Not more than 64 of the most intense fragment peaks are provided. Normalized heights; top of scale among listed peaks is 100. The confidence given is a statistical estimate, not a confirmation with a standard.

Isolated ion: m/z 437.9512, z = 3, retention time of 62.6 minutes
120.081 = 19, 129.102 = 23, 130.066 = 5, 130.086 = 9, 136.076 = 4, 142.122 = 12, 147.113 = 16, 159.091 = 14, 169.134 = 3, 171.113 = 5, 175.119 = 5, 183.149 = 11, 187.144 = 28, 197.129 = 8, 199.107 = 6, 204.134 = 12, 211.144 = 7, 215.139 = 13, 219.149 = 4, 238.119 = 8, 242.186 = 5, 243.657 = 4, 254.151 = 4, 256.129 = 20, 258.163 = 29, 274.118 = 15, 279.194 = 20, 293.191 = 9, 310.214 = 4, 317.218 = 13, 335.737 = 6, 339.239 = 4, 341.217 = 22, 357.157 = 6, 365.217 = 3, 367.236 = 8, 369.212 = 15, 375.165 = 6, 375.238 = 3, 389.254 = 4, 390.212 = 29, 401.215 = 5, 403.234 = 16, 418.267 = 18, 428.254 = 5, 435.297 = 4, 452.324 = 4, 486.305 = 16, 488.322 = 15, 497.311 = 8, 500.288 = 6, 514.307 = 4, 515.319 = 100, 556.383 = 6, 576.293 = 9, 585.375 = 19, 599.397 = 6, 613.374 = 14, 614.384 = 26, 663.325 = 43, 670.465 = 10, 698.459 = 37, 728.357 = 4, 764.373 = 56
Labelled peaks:
mz,ion
147.113,y(1) +K
317.218,y(3) +GI
418.267,y(4) +T
515.319,y(5) +P
258.163,y(5)^2+
614.384,y(6) +V
242.186,b(2) +LK
389.254,b(3) +F
488.322,b(4) +V
585.375,b(5) +P
293.191,b(5)^2+
698.459,b(6) +I
129.102,y(1)-18
130.086,y(1)-17
497.311,y(5)-18
341.217,b(6)-17^2+
670.465,a(6)
238.119,int PTG-18
256.129,int PTG
310.214,int VPI
369.212,int PTGI
375.238,int KFV
120.081,immonium F
Shortlist:
  LKFVPIVPTGIK (prob. 0.99)
Elemental formula: C65H110N14O14
Error: -0.6 ppm
Share of listed intensity explained: 49%
Backbone bonds with an ion: 9 of 11
From protein: Lumican (A0A8C4ISM2)
Residues: 59-70
Taxon: Dicentrarchus labrax
Measured neutral mass: 1310.832 Da

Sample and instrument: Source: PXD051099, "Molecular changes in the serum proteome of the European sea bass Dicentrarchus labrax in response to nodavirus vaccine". Species sampled: Dicentrarchus labrax. Experimental condition: material: blood serum. Peptides were generated by digestion with trypsin. The instrument used was Orbitrap Exploris 480.